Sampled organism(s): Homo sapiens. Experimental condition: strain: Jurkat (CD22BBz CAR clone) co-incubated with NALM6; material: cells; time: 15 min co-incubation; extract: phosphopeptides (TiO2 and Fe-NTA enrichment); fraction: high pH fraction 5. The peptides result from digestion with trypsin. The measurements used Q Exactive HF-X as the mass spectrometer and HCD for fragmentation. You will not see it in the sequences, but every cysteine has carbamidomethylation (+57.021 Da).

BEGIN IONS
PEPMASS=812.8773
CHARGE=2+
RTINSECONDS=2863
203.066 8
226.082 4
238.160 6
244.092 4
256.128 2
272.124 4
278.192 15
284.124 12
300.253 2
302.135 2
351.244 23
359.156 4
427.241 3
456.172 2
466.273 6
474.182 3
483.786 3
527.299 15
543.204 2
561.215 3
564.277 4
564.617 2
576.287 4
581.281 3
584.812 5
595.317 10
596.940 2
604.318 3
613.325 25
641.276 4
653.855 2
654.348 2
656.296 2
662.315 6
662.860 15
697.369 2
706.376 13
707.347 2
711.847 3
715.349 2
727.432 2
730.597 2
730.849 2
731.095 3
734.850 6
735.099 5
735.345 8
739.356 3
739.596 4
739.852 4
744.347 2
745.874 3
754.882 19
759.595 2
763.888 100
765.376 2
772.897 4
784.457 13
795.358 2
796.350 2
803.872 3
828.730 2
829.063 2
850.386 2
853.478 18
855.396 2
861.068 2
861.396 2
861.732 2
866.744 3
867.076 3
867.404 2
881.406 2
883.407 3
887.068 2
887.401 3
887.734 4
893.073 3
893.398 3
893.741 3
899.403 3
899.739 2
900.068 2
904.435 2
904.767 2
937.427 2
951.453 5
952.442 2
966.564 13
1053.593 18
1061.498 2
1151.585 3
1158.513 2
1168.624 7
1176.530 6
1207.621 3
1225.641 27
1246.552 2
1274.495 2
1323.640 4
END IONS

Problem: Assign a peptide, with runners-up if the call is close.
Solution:
- DSVGDSLS(+79.97)GK(+4.03)EDLGR(+6.02) - 0.99

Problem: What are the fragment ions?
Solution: 203.066 -> b2+, 238.160 -> y2+, 272.124 -> internal VGD, 284.124 -> b3-H2O+, 302.135 -> b3+, 351.244 -> y3+, 359.156 -> b4+, 427.241 -> y8-H3PO4++, 456.172 -> b5-H2O+, 466.273 -> y4+, 474.182 -> b5+, 483.786 -> y9-H3PO4++, 527.299 -> y10-H3PO4++, 543.204 -> b6-H2O+, 561.215 -> b6+, 576.287 -> y10++, 584.812 -> y11-H3PO4++, 595.317 -> y5+, 613.325 -> y12-H3PO4++, 656.296 -> b7-H2O+, 662.315 -> y12++, 662.860 -> y13-H3PO4++, 706.376 -> y14-H3PO4++, 711.847 -> y13++, 727.432 -> y6+, 763.888 -> precursor-H3PO4++, 784.457 -> y7+, 803.872 -> precursor-H2O++, 853.478 -> y8-H3PO4+, 951.453 -> y8+, 966.564 -> y9-H3PO4+, 1053.593 -> y10-H3PO4+, 1061.498 -> b11-H3PO4+, 1151.585 -> y10+, 1168.624 -> y11-H3PO4+, 1176.530 -> b12-H3PO4+, 1225.641 -> y12-H3PO4+, 1274.495 -> b12+

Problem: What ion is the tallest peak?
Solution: The peak at m/z 763.888 is precursor-H3PO4++: the whole peptide after loss of phosphoric acid.